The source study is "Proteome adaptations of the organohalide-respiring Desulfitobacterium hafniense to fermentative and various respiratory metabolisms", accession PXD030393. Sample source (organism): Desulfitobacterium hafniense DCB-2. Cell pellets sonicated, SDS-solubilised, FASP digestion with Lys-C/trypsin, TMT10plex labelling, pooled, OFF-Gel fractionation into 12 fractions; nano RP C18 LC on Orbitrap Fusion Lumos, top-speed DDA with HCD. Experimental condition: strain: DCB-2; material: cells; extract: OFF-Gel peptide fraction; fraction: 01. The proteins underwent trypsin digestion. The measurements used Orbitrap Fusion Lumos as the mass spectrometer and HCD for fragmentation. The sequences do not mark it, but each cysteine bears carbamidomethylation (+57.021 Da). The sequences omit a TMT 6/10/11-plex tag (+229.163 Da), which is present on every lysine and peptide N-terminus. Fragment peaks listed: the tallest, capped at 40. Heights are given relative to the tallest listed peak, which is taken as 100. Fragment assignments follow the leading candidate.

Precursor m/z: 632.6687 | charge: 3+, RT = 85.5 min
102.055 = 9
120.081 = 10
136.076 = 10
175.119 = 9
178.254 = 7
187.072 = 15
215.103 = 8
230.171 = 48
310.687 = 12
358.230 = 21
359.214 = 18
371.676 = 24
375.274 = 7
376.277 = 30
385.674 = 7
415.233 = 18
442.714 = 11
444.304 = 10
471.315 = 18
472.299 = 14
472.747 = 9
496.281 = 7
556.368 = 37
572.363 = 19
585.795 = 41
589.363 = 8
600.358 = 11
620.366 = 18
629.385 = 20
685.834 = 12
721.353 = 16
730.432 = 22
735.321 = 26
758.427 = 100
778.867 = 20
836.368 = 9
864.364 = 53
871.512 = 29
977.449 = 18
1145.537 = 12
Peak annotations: 376.277 is y1; 620.366 is y3; 310.687 is y3^2; 359.214 is b1; 735.321 is b4; 864.364 is b5; 977.449 is b6; 556.368 is y3-64; 1145.537 is b8-18; 836.368 is a5; 102.055 is imm. E; 230.171 is intact tag
Suggested sequence: ETCDEIVSLPM[Oxidation]K (very strong, 99%)
Modified residues: oxidation on M11 | Monoisotopic mass: 1894.9786 Da | Precursor error: +3.0 ppm | Explained intensity: 37% | Cleavages seen: 6 of 11 | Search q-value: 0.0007 | Organism: Desulfitobacterium hafniense | Measured neutral mass: 1894.984 Da | Order not fixed by the main ion series: T2-D4, V7-L9, P10-M11